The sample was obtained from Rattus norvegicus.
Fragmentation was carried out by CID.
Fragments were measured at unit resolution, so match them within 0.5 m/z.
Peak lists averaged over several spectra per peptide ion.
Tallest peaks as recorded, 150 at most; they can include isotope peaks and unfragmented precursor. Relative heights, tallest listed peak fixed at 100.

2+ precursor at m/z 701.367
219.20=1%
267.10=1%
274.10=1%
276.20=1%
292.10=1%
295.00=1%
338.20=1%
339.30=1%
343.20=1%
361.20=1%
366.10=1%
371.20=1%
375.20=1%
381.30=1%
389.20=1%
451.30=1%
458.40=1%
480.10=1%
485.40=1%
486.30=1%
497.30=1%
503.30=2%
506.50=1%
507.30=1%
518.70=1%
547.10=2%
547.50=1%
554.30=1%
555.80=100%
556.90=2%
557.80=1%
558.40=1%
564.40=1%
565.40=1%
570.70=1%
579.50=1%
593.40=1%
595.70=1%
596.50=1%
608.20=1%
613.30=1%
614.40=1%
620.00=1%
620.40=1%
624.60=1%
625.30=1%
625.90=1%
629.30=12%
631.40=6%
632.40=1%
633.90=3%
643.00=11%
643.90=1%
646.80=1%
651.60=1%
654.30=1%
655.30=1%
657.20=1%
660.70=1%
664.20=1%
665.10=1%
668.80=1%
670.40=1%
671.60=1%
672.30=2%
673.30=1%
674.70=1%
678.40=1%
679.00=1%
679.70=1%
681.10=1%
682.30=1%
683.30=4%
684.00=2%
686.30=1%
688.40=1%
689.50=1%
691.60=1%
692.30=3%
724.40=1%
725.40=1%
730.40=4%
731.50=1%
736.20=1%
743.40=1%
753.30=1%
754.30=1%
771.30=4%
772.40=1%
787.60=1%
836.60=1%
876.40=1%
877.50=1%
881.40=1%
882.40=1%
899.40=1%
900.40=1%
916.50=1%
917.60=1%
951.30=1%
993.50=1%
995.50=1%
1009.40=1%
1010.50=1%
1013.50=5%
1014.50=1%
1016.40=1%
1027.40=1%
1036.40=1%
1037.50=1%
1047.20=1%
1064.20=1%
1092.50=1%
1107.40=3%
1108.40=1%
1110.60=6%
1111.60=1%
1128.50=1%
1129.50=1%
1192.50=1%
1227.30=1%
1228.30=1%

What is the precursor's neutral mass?
Using (m/z − 1.00728) × 2, the mass is 1400.719 Da.

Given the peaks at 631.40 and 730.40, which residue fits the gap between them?
It works out to 99.00, which fits valine (V) (residue mass 99.07).

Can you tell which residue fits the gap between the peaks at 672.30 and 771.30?
The gap is 99.00, which matches valine (V), residue mass 99.07.

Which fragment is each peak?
{"631.40": "y5", "730.40": "y6 +V", "1013.50": "y8 +PW", "555.80": "y9²⁺ +P", "629.30": "y10²⁺ +F", "672.30": "b6", "771.30": "b7 +V", "643.00": "b11²⁺", "633.90": "b11-H2O²⁺", "692.30": "prec-H2O²⁺", "632.40": "y5 13C", "673.30": "b6 13C", "731.50": "y6 13C", "772.40": "b7 13C", "1014.50": "y8 13C"}

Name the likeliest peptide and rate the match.
GSFPPWVQQTRV
Confidence: confident

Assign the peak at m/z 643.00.
The ion observed at m/z 643.00 is b11²⁺. It represents the first 11 residues (GSFPPWVQQTR), charge 2+.

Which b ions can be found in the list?
b6, b7 and b11.

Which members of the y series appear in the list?
y5, y6, y8, y9 and y10.

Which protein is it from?
Ras/Rap GTPase-activating protein SynGAP (Syngap1, Q9QUH6), residues 1297 to 1308.